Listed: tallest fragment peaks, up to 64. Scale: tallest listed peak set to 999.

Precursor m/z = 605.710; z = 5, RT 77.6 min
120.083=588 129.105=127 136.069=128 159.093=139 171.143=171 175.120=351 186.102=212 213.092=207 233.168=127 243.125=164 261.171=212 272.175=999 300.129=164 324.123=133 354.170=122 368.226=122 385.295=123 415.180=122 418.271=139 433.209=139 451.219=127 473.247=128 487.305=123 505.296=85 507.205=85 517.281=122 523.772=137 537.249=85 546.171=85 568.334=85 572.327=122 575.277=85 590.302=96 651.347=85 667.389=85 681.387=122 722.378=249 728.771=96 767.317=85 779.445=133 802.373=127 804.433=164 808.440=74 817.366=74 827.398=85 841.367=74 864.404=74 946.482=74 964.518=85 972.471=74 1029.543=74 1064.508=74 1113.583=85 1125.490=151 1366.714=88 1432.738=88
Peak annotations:
120.083	imm. F
451.219	b8^2+
651.347	y6
722.378	y7
802.373	b7
946.482	y9-H2O
964.518	y9
972.471	b9
Possible identities:
#1 KKMPDSDVAGQANVFIFPDLEAGNIGYK [0.60]

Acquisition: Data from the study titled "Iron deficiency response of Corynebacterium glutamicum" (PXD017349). The sample analysed here came from Corynebacterium glutamicum ATCC 13032. Cells disrupted by bead beating; soluble proteins digested in solution with trypsin; ultrafiltered through a 10 kDa filter; nanoLC-MS/MS shotgun (DDA) and SWATH-MS on a TripleTOF 6600. Digestion was done with trypsin. Instrument = TripleTOF 6600.